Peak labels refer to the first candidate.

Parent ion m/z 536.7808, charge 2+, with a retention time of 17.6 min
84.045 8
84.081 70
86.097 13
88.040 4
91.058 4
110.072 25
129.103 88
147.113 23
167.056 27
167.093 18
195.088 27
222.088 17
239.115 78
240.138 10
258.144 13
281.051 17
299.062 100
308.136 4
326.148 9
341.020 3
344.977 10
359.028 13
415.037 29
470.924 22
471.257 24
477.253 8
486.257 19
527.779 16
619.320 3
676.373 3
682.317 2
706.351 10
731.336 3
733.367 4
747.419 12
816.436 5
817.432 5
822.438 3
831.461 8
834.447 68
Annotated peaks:
m/z 84.045: immonium E-H2O
m/z 84.081: immonium K-NH3
m/z 110.072: immonium H
m/z 129.103: y1-H2O
m/z 147.113: y1
m/z 239.115: b2
m/z 308.136: b3-H2O
m/z 326.148: b3
m/z 477.253: y8-H2O++
m/z 486.257: y8++
m/z 527.779: precursor-H2O++
m/z 676.373: y5
m/z 682.317: b6
m/z 747.419: y6
m/z 816.436: y7-H2O
m/z 817.432: y7-NH3
m/z 834.447: y7
Possible peptides:
1) THSAERPFK [confident, 99%]
Molecular formula: C47H73N15O14
Monoisotopic mass: 1071.5461 Da
Explained intensity: 54%
Backbone bonds with an ion: 6 of 8
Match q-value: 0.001

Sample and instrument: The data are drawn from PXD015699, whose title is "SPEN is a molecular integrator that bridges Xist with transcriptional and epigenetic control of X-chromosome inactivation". The sample was sourced from Mus musculus. Experimental condition: material: nuclear extract; extract: GFP-trap immunoprecipitate. Digestion of the proteins employed trypsin. The instrument was Q Exactive HF-X, and the fragmentation method was HCD.